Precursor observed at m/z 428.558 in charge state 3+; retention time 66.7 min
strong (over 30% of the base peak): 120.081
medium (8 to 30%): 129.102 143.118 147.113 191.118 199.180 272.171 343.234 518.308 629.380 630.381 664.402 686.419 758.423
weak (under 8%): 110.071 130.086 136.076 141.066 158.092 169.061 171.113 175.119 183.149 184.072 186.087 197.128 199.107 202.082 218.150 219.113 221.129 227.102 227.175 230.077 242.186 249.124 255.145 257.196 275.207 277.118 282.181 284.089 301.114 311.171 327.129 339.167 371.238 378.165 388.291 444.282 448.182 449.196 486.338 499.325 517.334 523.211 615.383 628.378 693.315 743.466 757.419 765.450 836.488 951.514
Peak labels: imm. F at 120.081; y1-H2O at 129.102; y1-NH3 at 130.086; imm. Y at 136.076; y1 at 147.113; a2 at 158.092; b2-NH3 at 169.061; b2 at 186.087; y6 at 630.381; y9 at 951.514
Peptide candidates:
  QGFAYSTATIPK 90%
Mods: none
Molecular formula: C59H90N14O18
Theoretical neutral mass: 1282.6558 Da
Explained intensity: 39%
Cleavages seen: 4 of 11
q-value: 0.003
Source protein: Etl4 protein (Etl4, B2RY09)
Location: 544-555
Taxon: Mus musculus
Measured neutral mass: 1282.652 Da

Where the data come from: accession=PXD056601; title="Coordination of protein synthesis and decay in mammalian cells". Source species: Mus musculus. Protein cleavage by trypsin. Acquired on Orbitrap Exploris 480 with HCD.